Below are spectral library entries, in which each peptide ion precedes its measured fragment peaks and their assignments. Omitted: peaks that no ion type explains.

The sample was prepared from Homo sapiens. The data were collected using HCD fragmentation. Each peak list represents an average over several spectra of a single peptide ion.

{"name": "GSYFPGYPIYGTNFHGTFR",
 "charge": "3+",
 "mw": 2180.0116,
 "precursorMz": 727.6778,
 "mz": [110.072,120.081,127.087,136.076,155.082,175.119,183.150,193.098,211.145,221.093,233.129,261.124,262.119,280.130,290.114,302.151,308.125,309.162,318.146,322.188,374.208,415.199,423.236,431.230,465.214,480.258,518.753,528.283,591.777,600.286,617.317,656.827,657.329,691.348,696.349,696.847,705.354,705.855,764.388,786.886,787.387,815.398,815.897,855.415,855.919,863.922,864.425,878.430,979.478,1036.499,1182.541,1199.563,1312.646,1313.649,1409.700,1410.703],
 "rel_int": [2,17,2,100,22,8,19,3,11,1,8,5,1,3,52,2,13,1,25,2,5,8,1,2,1,12,3,6,1,14,8,3,4,3,4,6,44,48,4,5,7,3,3,2,3,17,26,5,5,22,1,20,3,3,11,12],
 "ion": ["imm(H)","imm(F)","PG-CO internal","imm(Y)","PG internal","y1","PI-CO internal","GY-CO internal","PI internal","GY internal","YP-CO internal","YP internal","NF internal","a3","b3-H2O","FPG internal","b3","y5^2+","PGY internal","y2","YPI internal","PGYP internal","y3","GYPI internal","YFPG internal","y4","y9^2+","PGYPI internal","y10-NH3^2+","y10^2+","y5","y11^2+","y11^2+ M+1","PGYPIY internal","y12-H2O^2+","y12-NH3^2+","y12^2+","y12^2+ M+1","y6","y13^2+","y13^2+ M+1","y14^2+","y14^2+ M+1","y15-NH3^2+","y15-NH3^2+ M+1","y15^2+","y15^2+ M+1","y7","y8","y9","y10-NH3","y10","y11","y11 M+1","y12","y12 M+1"]}
Conf.: very strong, 99%